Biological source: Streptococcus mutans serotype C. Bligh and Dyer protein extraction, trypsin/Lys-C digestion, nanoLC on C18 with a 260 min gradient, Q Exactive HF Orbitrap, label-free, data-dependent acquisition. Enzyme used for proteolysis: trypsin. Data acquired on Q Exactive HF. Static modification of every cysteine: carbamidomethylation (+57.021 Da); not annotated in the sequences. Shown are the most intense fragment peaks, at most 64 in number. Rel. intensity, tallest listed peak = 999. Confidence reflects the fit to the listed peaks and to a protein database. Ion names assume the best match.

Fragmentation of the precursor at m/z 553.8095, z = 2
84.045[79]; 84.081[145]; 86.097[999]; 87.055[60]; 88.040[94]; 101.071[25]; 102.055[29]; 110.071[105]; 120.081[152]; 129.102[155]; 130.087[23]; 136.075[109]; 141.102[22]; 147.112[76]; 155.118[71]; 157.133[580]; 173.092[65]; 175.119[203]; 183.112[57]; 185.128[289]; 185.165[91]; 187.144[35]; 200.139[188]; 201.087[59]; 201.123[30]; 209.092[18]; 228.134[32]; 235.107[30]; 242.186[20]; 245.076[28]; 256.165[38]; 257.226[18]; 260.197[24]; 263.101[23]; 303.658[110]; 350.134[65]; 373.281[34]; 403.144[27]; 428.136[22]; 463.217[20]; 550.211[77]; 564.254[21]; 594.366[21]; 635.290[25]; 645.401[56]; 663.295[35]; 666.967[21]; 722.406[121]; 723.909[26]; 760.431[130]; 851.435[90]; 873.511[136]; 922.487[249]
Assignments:
84.045  immonium E-H2O
84.081  immonium K-NH3
86.097  immonium L/I
88.040  immonium D
102.055  immonium E
120.081  immonium F
129.102  y1-H2O
130.087  y1-NH3
147.112  y1
157.133  a2
173.092  internal AE-CO
185.128  b2
201.087  internal AE
235.107  internal DF-CO
242.186  y2-H2O
256.165  b3
260.197  y2
263.101  internal DF
350.134  internal SDF
373.281  y3
403.144  internal AESD
463.217  internal SDFI
722.406  y6
922.487  y8
Likeliest peptide: ALAESDFILK
Confidence: secure
Also possible: nothing close
Modifications: none | Calculated mass: 1105.6019 Da | Precursor mass error: +2.3 ppm | Share of listed intensity explained: 65% | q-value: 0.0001 | From protein: Endonuclease MutS2 (mutS2, Q8DSD1) | Protein positions: 575-584 | Order taken from the database: A1-L2, S5-F7